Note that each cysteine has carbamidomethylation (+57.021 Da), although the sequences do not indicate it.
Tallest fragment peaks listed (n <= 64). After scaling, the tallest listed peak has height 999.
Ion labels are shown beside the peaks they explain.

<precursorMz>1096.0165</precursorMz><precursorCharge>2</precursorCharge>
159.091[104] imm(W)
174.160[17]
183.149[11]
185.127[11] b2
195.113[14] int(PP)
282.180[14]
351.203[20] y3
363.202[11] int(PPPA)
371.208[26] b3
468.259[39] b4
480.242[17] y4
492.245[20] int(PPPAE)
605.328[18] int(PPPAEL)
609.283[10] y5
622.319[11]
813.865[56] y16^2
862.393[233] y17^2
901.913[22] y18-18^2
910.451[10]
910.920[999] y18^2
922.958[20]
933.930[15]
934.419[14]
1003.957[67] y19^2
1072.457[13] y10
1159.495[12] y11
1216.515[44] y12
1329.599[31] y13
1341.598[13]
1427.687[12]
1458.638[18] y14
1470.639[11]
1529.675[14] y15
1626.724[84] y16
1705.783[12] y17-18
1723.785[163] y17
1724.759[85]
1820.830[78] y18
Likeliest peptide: IAWPPPAELGSSGSTMEEGFK
Estimated probability: 99%
Other candidates: nothing close
Modified residues: none
Monoisotopic mass: 2190.0303 Da
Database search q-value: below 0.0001

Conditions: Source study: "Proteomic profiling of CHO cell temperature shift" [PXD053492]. Derived from Cricetulus griseus. The sample: strain: CHO-K1 (monoclonal antibody producing); material: cells; medium: SFM-II; treatment: temperature shift to 31 °C. Digestion was done with trypsin. Data were collected with HCD fragmentation on Orbitrap Eclipse.